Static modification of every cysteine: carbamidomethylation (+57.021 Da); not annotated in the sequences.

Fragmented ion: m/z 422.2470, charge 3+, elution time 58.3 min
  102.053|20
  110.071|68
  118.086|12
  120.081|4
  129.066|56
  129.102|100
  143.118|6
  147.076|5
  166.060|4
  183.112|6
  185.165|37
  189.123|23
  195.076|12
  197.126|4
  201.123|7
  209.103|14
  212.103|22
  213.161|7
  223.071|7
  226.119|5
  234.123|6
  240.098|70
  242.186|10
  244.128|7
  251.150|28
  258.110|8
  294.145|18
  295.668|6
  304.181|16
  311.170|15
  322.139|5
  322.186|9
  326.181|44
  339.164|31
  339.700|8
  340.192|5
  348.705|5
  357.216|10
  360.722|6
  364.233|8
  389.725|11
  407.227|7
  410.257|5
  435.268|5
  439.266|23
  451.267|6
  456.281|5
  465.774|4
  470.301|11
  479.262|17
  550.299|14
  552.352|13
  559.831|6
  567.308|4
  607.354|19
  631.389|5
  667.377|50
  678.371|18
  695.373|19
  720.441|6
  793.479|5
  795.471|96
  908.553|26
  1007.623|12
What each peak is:
m/z 102.053: a1
m/z 110.071: Imm-H
m/z 118.086: y1
m/z 185.165: internal-VI-CO
m/z 189.123: y2
m/z 209.103: internal-HA
m/z 213.161: internal-VI
m/z 240.098: b2-H2O
m/z 242.186: internal-IK
m/z 244.128: internal-KD
m/z 251.150: internal-LH
m/z 258.110: b2
m/z 322.186: internal-LHA
m/z 326.181: y3
m/z 339.164: b3-H2O
m/z 357.216: internal-IKD
m/z 364.233: internal-LLH
m/z 389.725: y7-NH3^2
m/z 435.268: internal-LLHA
m/z 439.266: y4
m/z 456.281: internal-VIKD
m/z 470.301: internal-IKDL
m/z 479.262: internal-DLLH
m/z 552.352: y5
m/z 559.831: y10-NH3^2
m/z 667.377: y6
m/z 695.373: b6-H2O
m/z 795.471: y7
m/z 908.553: y8
m/z 1007.623: y9
Interpretation: EQVIKDLLHAV
Confidence in the match: almost certain
Molecular formula: C57H97N15O17 | Precursor mass error: +0.4 ppm | Matched intensity: 62% | Protein match: V-type proton ATPase subunit G (SMACR_08677, A0A8S8ZHG3) | Taxon: Sordaria macrospora | Order taken from the database: E1-Q2

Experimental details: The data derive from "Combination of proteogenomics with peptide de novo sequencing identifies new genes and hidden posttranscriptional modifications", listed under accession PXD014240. The sample comes from Sordaria macrospora. The sample: strain: R19027 (wild type); genotype: wild type; genome: PRJNA391581; material: mycelium; time: 7 days; medium: BMM liquid medium; method: trypsin digestion, pH 8. Protein digestion was performed with trypsin.